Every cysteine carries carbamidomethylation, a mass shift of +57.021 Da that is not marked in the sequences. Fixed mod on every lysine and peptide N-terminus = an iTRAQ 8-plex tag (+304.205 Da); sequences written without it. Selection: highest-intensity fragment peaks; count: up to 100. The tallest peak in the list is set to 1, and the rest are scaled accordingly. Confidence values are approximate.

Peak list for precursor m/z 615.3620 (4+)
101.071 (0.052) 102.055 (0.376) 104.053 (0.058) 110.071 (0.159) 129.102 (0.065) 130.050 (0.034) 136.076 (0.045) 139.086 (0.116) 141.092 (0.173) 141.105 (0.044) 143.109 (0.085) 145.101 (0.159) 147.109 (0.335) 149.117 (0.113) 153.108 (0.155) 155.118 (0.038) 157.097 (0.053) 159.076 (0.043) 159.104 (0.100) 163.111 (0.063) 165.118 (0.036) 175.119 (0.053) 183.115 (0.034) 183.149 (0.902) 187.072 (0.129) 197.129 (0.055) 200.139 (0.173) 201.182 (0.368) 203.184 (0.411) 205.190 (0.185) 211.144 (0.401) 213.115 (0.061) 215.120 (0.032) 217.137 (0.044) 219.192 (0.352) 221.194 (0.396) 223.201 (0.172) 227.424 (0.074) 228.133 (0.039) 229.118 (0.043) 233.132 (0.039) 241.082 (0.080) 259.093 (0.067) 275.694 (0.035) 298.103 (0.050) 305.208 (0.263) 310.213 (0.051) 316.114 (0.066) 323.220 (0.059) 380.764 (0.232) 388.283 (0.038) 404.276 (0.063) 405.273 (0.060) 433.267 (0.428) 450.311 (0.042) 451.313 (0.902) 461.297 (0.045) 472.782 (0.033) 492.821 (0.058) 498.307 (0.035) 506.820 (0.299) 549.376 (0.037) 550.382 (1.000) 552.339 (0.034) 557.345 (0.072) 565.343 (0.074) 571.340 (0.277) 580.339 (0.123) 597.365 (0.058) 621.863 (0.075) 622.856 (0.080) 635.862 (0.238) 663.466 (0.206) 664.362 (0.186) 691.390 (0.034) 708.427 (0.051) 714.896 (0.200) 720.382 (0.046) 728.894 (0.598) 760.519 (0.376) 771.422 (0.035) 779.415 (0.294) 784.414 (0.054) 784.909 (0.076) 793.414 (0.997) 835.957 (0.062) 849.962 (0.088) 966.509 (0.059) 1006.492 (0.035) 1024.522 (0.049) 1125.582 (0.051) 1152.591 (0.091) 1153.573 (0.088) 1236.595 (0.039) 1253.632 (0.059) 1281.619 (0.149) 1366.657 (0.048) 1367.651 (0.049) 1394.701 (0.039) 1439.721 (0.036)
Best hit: QFKEEGEEIPIVK, confident, 99%
Calculated mass: 2457.4247 Da
Mass error: -2.4 ppm
Bond coverage: 11 of 12
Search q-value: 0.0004
Residues whose order the peaks leave open: G6-E7
Matched peaks: 550.382: y2, 793.414: b8²⁺, 451.313: y1, 183.149: internal IP-CO, 728.894: b7²⁺, 433.267: b1, 211.144: internal IP, 760.519: y4, 102.055: Imm-E, 506.820: b3²⁺, 571.340: b4²⁺, 635.862: b5²⁺, 380.764: y4²⁺, 663.466: y3, 714.896: y10-H2O²⁺, 187.072: internal EG, 580.339: b2, 849.962: b9²⁺, 784.909: b8-NH3²⁺, 557.345: y7-H2O²⁺, 316.114: internal EEG, 405.273: a1, 492.821: y6-H2O²⁺, 784.414: b8-H2O²⁺, 101.071: Imm-Q, 310.213: internal PIV, 298.103: internal EEG-H2O, 720.382: b7-NH3²⁺, 159.076: internal EG-CO, 498.307: b3-NH3²⁺, 275.694: y2²⁺, 552.339: a2, 691.390: internal KEE

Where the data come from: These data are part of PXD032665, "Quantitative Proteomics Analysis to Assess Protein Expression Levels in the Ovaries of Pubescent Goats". Species sampled: Capra hircus. Sample conditions: strain: Anhui white goat; material: ovary; itraq mix: prepubertal and pubertal ovaries. Digestion enzyme: trypsin. Acquisition was done on Q Exactive HF.